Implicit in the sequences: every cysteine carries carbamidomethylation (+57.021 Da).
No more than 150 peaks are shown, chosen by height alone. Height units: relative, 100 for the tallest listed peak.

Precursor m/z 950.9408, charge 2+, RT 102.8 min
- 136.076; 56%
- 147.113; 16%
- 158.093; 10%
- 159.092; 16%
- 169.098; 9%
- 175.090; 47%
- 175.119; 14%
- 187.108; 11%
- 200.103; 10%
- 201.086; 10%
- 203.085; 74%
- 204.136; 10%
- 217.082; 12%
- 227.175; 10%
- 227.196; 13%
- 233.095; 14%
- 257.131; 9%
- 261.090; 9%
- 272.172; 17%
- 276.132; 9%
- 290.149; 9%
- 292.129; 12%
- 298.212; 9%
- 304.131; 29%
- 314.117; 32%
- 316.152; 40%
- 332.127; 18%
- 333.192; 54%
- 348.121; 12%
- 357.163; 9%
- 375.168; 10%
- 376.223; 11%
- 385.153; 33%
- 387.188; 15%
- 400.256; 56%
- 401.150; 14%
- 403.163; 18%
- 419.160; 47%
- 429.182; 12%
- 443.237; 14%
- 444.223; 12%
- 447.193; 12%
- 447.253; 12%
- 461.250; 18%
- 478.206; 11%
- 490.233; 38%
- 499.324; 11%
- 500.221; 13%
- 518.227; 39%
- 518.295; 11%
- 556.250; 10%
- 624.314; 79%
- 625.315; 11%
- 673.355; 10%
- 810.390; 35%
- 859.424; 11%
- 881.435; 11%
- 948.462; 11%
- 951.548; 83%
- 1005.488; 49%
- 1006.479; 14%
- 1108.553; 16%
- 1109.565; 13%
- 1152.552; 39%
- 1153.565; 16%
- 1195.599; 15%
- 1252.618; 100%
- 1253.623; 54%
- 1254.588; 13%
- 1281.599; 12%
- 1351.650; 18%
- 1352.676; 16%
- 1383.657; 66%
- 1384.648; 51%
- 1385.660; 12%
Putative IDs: {"AMTDVMGSGGLAWYQWK": "very high"}
Modifications: none
Precursor mass error: +1.2 ppm
Source protein: Ribonuclease T2 (Pden_2259, A1B4A7)
Position in protein: 87-103
Organism: Paracoccus denitrificans
Precursor neutral mass: 1899.867 Da
Order taken from the database: A1-M2, G9-L11
Peak assignments:
y_1 147.113
y_2 333.192
y_3 461.250
y_4 624.314
y_5 810.390
y_6 881.435
y_9 1108.553
y_10 1195.599
y_11 1252.618
y_12 1383.657
b_2 203.085
b_3 304.131
b_4 419.160
b_5 518.227
y_3-NH3 444.223
b_4-H2O 401.150
b_5-H2O 500.221
a_2 175.090
a_5 490.233
int(TD) 217.082
int(MT) 233.095
int(YQ) 292.129
int(TDV) 316.152
int(MTD) 348.121
int(VMGS) 375.168
int(DVMG) 403.163
int(MTDV) 447.193
int(WYQ) 478.206
imm(Y) 136.076
imm(W) 159.092
y_4 isotope 625.315
y_9 isotope 1109.565
y_11 isotope 1253.623

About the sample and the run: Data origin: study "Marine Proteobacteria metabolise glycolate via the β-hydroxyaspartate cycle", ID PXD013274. Organism of origin: Paracoccus denitrificans PD1222. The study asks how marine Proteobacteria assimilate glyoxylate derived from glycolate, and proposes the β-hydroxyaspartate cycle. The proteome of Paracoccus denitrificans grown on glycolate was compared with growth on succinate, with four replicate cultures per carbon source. Sample details: strain: PD1222; material: cells; time: mid-exponential phase; extract: SDS lysate, tryptic peptides (SP3). Enzyme used for proteolysis: trypsin. Source instrument: Q Exactive.